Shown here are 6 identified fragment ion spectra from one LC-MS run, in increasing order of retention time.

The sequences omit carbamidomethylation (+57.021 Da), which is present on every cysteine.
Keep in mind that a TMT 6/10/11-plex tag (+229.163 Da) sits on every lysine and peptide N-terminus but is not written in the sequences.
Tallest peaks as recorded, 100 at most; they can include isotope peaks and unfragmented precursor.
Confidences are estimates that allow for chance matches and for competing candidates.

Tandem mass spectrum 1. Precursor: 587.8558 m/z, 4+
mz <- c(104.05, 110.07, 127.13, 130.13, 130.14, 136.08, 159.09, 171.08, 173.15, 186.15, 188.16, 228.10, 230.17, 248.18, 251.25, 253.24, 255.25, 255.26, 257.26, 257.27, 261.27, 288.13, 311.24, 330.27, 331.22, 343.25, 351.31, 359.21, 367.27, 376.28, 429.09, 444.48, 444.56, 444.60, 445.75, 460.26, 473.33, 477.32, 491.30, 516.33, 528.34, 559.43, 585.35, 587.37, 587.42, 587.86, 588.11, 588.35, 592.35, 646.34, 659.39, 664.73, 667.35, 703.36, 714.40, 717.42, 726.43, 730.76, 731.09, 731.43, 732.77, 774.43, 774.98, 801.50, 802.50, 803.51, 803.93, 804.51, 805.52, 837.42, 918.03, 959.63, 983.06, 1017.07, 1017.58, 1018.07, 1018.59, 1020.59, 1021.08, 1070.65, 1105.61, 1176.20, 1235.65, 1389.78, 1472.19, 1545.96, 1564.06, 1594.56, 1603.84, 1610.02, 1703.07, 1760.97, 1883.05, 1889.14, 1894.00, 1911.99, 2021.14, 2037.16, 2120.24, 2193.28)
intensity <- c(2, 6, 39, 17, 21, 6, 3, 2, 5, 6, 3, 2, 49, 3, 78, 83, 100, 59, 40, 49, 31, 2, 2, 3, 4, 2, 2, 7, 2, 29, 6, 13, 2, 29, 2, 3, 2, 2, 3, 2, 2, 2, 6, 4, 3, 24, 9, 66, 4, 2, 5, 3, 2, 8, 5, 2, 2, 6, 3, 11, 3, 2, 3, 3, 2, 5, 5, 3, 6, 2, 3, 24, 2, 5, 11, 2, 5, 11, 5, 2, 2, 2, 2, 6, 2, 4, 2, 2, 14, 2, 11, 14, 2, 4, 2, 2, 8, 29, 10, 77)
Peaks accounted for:
reporter ion	127.13
reporter ion	130.13
reporter ion	130.14
imm. W	159.09
whole tag	230.17
a(1)+	331.22
b(1)+	359.21
y(2)++	367.27
y(1)+	376.28
b(2)+	460.26
y(7)+++	516.33
b(3)+	646.34
b(4)+	703.36
y(4)+	959.63
y(5)-H2O+	1070.65
b(8)+	1389.78
y(9)+	1703.07
y(10)+	1889.14
Call: ETWGVTKEPEKK [0.90]

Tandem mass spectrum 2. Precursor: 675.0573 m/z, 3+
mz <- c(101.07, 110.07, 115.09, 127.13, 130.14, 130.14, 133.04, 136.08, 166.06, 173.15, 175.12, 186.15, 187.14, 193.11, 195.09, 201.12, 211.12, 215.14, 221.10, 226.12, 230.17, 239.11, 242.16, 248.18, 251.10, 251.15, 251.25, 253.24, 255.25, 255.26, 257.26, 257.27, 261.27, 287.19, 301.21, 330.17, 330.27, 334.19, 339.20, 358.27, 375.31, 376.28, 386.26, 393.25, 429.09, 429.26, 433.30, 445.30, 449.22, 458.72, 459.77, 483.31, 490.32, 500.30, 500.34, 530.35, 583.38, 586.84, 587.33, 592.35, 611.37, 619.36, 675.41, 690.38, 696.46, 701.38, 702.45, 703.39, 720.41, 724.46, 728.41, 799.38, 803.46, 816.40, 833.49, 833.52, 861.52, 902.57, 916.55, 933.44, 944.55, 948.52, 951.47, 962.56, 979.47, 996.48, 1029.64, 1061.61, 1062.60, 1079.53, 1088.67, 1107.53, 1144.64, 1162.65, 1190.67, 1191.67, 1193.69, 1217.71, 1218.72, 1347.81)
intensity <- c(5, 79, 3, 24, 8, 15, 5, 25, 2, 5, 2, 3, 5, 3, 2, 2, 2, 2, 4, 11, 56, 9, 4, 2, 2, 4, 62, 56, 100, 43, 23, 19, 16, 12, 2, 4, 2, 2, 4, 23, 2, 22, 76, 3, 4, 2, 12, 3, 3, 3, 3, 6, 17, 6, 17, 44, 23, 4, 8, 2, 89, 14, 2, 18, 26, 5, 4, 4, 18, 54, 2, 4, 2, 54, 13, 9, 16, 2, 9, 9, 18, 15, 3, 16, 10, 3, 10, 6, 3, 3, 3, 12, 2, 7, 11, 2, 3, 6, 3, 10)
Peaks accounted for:
imm. Q	101.07
imm. H	110.07
reporter ion	127.13
reporter ion	130.14
reporter ion	130.14
whole tag	230.17
b(1)+	287.19
int. TLD	330.17
int. PQL	339.20
a(2)+	358.27
y(1)+	376.28
b(2)+	386.26
b(3)+	483.31
y(2)+	490.32
a(4)+	583.38
b(9)-H2O++	586.84
b(4)+	611.37
y(3)+	619.36
a(5)+	696.46
y(4)+	720.41
b(5)+	724.46
y(5)+	833.49
a(6)+	833.52
b(6)+	861.52
b(7)-H2O+	944.55
y(6)+	948.52
b(7)+	962.56
y(7)+	1061.61
y(8)-H2O+	1144.64
y(8)+	1162.65
b(9)+	1190.67
b(9)+ 13C	1191.67
Call: GVPQLHTLDLTENK [0.99]

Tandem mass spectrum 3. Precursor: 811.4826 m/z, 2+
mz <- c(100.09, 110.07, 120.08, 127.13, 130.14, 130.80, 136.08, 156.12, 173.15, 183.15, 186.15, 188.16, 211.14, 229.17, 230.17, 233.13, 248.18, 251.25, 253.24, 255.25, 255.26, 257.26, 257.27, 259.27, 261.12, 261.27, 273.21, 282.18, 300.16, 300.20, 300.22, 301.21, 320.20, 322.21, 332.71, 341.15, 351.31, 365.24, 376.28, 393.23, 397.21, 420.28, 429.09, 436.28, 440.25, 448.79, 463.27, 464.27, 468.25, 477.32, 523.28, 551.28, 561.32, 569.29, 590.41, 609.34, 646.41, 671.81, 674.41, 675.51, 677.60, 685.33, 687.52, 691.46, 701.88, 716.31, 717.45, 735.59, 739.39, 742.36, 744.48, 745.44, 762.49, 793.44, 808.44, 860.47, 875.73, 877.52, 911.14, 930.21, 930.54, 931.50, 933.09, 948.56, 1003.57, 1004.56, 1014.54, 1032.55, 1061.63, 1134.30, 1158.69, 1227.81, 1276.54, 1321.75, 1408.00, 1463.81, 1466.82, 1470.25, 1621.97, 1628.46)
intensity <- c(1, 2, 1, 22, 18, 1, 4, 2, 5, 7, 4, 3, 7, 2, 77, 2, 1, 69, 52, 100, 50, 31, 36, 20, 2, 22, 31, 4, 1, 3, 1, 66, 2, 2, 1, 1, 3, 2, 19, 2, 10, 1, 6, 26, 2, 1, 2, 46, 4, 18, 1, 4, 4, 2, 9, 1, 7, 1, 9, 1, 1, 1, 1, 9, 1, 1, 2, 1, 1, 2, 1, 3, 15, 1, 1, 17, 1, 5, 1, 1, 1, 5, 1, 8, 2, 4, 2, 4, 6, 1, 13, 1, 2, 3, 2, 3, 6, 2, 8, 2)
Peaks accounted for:
reporter ion	127.13
reporter ion	130.14
imm. Y	136.08
whole tag	230.17
a(1)+	273.21
int. PLA	282.18
int. LAD	300.16
b(1)+	301.21
y(1)+	376.28
int. PLAD	397.21
a(2)+	436.28
b(2)+	464.27
int. PLADA	468.25
y(2)+	477.32
b(3)+	561.32
int. PLADAT	569.29
y(3)+	590.41
a(4)+	646.41
b(4)+	674.41
y(4)+	691.46
a(5)+	717.45
y(5)-H2O+	744.48
b(5)+	745.44
y(5)+	762.49
b(6)+	860.47
y(6)+	877.52
b(7)+	931.50
y(7)+	948.56
a(8)+	1004.56
b(8)+	1032.55
y(8)+	1061.63
y(9)+	1158.69
y(10)+	1321.75
parent+	1621.97
Call: AYPLADATLTK [0.99]

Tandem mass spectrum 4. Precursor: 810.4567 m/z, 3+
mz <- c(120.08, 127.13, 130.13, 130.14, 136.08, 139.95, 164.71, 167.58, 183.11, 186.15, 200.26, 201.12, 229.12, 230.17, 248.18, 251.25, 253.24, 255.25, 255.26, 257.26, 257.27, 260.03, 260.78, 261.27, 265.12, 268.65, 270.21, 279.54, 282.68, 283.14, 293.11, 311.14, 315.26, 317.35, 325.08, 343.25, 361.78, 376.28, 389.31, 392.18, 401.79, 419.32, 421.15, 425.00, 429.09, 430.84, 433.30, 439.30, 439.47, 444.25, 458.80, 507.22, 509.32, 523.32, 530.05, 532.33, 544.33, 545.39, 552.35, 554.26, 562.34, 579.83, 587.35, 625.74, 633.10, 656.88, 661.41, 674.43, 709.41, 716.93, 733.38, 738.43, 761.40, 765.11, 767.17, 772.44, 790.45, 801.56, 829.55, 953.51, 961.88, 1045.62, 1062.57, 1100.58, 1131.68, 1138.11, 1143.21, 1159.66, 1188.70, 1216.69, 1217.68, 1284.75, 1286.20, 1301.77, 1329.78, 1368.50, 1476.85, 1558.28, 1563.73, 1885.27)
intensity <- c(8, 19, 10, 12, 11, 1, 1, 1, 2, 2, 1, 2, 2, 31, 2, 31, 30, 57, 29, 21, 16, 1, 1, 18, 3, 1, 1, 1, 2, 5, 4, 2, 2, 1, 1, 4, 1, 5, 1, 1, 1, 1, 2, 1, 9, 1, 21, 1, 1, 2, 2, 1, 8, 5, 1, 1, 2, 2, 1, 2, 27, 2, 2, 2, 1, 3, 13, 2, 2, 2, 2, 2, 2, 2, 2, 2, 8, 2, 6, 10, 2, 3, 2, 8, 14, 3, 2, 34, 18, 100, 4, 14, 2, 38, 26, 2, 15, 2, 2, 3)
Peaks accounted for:
imm. F	120.08
reporter ion	127.13
reporter ion	130.13
reporter ion	130.14
imm. Y	136.08
int. EV-CO	201.12
int. EV	229.12
whole tag	230.17
int. YE-CO	265.12
int. FY-CO	283.14
int. YE	293.11
int. FY	311.14
a(1)+	315.26
b(1)+	343.25
y(1)+	376.28
int. YEV	392.18
y(2)+	433.30
b(4)++	458.80
b(5)++	523.32
y(3)-H2O+	544.33
y(3)+	562.34
b(8)-NH3++	656.88
y(4)+	661.41
y(5)-H2O+	772.44
y(5)+	790.45
a(3)+	801.56
b(3)+	829.55
y(6)+	953.51
b(5)+	1045.62
y(7)+	1100.58
a(7)+	1188.70
b(7)+	1216.69
b(8)+	1329.78
b(9)+	1476.85
Call: IKESENGIFYEVEGK [0.99]

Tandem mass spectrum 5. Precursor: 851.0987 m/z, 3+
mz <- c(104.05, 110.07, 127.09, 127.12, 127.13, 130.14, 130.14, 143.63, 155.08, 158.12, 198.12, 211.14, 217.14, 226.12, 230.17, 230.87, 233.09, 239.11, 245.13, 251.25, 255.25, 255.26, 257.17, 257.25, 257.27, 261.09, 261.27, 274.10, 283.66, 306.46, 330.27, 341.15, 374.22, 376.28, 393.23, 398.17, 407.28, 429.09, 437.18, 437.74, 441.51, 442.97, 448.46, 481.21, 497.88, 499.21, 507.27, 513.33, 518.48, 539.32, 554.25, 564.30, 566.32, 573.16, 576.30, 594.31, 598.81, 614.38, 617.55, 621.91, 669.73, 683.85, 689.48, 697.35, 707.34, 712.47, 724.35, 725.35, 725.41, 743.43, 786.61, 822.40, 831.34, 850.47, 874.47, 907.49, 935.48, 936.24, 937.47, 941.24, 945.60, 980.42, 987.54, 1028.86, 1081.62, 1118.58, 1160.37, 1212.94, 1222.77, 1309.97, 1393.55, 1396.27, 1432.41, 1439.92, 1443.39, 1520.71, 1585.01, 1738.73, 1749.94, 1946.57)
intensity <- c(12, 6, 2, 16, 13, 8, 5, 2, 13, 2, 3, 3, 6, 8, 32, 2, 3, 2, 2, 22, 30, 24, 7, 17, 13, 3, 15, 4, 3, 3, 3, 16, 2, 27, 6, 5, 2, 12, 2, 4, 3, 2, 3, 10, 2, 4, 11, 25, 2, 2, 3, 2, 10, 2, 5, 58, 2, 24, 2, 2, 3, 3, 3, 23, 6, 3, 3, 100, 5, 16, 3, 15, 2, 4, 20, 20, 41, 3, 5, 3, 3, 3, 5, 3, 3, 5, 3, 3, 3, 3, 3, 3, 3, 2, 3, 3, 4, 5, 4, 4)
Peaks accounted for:
imm. M	104.05
imm. H	110.07
int. PG-CO	127.09
reporter ion	127.12
reporter ion	127.13
reporter ion	130.14
reporter ion	130.14
int. PG	155.08
int. PL	211.14
int. ML-CO	217.14
int. PGA	226.12
whole tag	230.17
int. TM	233.09
int. TH	239.11
int. ML	245.13
y(2)++	257.17
int. ME	261.09
int. DGT	274.10
int. PGAD	341.15
y(1)+	376.28
b(1)+	393.23
int. PGADG	398.17
y(5)++	437.74
int. PGADGT	499.21
b(2)+	507.27
y(2)+	513.33
a(3)+	566.32
b(3)-H2O+	576.30
b(3)+	594.31
y(3)+	614.38
a(4)+	697.35
b(4)-H2O+	707.34
b(4)+	725.35
y(4)-H2O+	725.41
y(4)+	743.43
b(5)+	822.40
y(5)+	874.47
a(6)+	907.49
b(6)+	935.48
y(6)+	987.54
y(7)+	1118.58
Call: YNSMPLPGADGTMLMETHK [0.99]

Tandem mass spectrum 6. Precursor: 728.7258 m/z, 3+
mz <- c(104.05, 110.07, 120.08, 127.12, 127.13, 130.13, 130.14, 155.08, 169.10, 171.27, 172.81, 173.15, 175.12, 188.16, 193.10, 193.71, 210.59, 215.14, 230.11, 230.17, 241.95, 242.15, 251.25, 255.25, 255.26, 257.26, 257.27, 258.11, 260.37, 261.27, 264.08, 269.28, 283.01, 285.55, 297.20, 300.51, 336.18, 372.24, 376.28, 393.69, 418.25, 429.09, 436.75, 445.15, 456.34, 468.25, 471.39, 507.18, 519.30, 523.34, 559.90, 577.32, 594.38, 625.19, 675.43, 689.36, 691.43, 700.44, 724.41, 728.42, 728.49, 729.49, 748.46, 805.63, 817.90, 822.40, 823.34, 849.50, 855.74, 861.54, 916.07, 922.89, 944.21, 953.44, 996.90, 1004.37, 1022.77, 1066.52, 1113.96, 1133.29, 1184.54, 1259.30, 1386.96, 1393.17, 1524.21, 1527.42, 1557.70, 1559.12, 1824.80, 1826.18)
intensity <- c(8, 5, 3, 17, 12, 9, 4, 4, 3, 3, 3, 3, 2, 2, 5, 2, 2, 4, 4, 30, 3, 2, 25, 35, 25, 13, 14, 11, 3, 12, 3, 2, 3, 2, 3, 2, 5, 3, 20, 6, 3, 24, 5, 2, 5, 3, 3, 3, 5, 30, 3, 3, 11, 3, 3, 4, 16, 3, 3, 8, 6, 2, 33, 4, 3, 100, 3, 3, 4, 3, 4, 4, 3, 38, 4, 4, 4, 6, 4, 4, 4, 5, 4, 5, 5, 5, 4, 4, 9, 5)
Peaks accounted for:
imm. M	104.05
imm. F	120.08
reporter ion	127.12
reporter ion	127.13
reporter ion	130.13
reporter ion	130.14
int. GP	155.08
int. PA	169.10
int. QE-CO	230.11
whole tag	230.17
int. IQ	242.15
int. QE	258.11
y(1)+	376.28
b(2)+	418.25
b(3)+	519.30
y(2)+	523.34
y(3)+	594.38
b(5)-H2O+	689.36
y(4)+	691.43
y(5)+	748.46
b(6)+	822.40
y(6)+	861.54
b(7)+	953.44
b(8)+	1066.52
Call: STTTSDMIQEIGPAFK [0.99]

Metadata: This sample is of Cyprinodon variegatus origin. The study asks how the synthetic estrogen ethinyl estradiol changes the liver proteome of adult male sheepshead minnow. Fish were exposed to 100 ng/L ethinyl estradiol or a DMSO solvent control for 7 days. Five pools per treatment, each of three fish, were labelled in one TMT10-plex set and split into 8 fractions. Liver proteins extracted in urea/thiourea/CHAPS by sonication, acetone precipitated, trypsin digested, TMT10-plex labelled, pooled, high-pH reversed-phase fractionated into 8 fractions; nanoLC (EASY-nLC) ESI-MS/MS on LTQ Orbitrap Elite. Recorded for this sample: run type: fraction series; material: liver; sex: male; TMT mix: 5 ethinyl estradiol 100 ng/L pools and 5 solvent control (DMSO) pools; time: 7 days exposure. The peptides come from proteins digested with trypsin. Instrument used: LTQ Orbitrap Elite.